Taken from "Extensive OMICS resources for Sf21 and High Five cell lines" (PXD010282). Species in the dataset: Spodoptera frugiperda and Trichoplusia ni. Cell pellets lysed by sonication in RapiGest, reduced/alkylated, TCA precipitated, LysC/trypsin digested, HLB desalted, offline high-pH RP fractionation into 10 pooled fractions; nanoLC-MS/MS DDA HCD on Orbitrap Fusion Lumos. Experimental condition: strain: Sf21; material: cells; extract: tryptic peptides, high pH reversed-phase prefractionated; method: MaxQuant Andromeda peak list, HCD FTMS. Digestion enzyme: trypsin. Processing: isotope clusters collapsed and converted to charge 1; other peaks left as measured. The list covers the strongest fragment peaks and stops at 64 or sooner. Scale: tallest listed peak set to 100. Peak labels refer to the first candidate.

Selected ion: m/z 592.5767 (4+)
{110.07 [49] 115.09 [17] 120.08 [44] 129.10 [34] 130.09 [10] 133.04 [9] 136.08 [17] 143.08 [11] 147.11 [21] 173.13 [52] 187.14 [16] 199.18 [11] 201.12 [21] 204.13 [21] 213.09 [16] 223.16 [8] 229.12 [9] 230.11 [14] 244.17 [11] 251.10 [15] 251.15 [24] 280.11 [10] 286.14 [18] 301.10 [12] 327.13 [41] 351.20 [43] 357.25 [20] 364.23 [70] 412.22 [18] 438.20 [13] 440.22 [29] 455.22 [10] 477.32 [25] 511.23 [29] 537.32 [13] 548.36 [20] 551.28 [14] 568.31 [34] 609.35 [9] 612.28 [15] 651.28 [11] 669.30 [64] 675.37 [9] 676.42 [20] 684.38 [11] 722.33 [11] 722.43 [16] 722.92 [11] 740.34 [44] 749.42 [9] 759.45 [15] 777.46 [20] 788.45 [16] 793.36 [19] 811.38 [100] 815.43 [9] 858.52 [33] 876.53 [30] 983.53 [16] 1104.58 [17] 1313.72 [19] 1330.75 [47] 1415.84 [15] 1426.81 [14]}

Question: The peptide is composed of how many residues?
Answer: 22 residues.

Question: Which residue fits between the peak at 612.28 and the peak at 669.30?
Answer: The gap equals 57.02 and corresponds to glycine (G), which has a residue mass of 57.02.

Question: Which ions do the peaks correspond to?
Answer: 110.07 imm. H, 115.09 internal AA-CO, 120.08 imm. F, 129.10 y(1)-H2O, 130.09 y(1)-NH3, 133.04 imm. C(cam), 143.08 internal AA, 147.11 y(1), 173.13 internal TV-CO, 199.18 a(2), 201.12 internal TV, 204.13 y(2), 213.09 internal PD, 223.16 internal LH-CO, 230.11 internal QT, 251.15 internal LH, 327.13 internal PDN, 351.20 y(3), 364.23 b(3), 440.22 internal PDNL, 455.22 internal KPDN, 477.32 b(4), 511.23 y(4), 548.36 b(5), 612.28 y(5), 651.28 y(6)-H2O, 669.30 y(6), 676.42 b(6), 722.33 y(7)-H2O, 740.34 y(7), 759.45 b(7)-H2O, 777.46 b(7), 793.36 y(8)-H2O, 811.38 y(8), 858.52 b(8)-H2O, 876.53 b(8), 1313.72 b(12)-NH3, 1330.75 b(12), 1426.81 b(13)-NH3

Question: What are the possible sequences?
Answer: LLHLAQTVKPDNLIAAGTC[Carbamidomethyl]FGK, confident, 99%

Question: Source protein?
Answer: 60S ribosome subunit biogenesis protein NIP7 homolog (LOC118276620, A0A2H1WEK7, Spodoptera frugiperda), residues 51 to 72.

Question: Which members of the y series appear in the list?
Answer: y1, y2, y3, y4, y5, y6, y7 and y8.